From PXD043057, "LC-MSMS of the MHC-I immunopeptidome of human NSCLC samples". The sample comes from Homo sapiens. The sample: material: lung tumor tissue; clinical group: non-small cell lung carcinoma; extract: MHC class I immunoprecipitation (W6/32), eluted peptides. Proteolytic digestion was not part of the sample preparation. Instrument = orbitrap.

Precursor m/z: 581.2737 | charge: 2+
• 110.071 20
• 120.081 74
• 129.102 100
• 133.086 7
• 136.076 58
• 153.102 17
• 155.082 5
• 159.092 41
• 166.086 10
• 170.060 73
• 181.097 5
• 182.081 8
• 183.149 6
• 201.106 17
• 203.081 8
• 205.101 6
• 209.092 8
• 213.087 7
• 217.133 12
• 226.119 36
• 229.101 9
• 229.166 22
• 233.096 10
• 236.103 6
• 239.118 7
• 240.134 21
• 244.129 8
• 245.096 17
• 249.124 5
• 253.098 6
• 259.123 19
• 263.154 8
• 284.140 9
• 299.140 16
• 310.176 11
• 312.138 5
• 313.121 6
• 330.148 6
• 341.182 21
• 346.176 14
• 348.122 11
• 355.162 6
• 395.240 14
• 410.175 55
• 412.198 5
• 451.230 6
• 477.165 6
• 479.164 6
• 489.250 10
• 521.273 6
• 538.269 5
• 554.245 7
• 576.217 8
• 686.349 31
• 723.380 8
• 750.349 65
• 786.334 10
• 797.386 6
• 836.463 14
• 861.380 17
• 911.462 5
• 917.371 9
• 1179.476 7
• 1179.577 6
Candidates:
1) WPQPDKPM[Oxidation]F, 0.99
Molecular formula: C55H76N12O14S
Monoisotopic mass: 1160.5325 Da
Bonds covered: 6 of 8
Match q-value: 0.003
Order not fixed by the main ion series: W1-P2, P4-D5
Ions assigned: imm(F) 120.081; y6+ 750.349; y3+ 410.175; imm(W) 159.092; y6-CH4SO+ 686.349; internal-PDK 341.182; y7-NH3+ 861.380; y3-CH4SO+ 346.176; y1+ 166.086; b2+ 284.140; y2+ 313.121; y2-CH4SO+ 249.124; b3+ 412.198; y8-CH4SO+ 911.462; y4+ 538.269